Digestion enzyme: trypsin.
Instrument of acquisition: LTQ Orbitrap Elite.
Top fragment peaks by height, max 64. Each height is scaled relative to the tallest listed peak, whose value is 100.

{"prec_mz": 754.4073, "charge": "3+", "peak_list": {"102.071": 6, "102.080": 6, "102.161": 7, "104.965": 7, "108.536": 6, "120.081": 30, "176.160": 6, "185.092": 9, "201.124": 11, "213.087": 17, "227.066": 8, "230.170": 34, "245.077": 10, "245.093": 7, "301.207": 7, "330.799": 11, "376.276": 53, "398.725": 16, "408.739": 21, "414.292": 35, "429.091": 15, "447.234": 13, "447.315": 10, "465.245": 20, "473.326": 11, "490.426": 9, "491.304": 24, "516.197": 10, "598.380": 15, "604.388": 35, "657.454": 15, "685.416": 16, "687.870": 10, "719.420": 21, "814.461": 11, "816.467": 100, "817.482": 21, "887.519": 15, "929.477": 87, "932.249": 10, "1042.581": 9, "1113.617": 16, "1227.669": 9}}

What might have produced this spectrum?
[+229.1629]-ALPSSEDLANFAPDLDK[+229.1629] - very strong

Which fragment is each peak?
120.081 Imm-F | 185.092 internal PS | 213.087 internal PD | 227.066 internal ED-H2O | 230.170 intact tag | 245.077 internal ED | 301.207 b1 | 376.276 y1 | 408.739 y5++ | 414.292 b2 | 491.304 y2 | 516.197 internal PSSED | 598.380 b4 | 604.388 y3 | 685.416 b5 | 719.420 y4 | 814.461 b6 | 816.467 y5 | 887.519 y6 | 929.477 b7 | 1042.581 b8 | 1113.617 b9

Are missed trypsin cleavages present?
The peptide contains none.

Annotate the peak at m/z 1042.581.
That peak, m/z 1042.581, is b8: the first 8 residues (ALPSSEDL), charge 1+.

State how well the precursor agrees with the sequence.
Expected m/z 754.4070; deviation +0.4 ppm.

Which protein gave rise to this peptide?
Dynamin-like GTPase OPA1, mitochondrial (Opa1, Q2TA68), residues 155 to 171.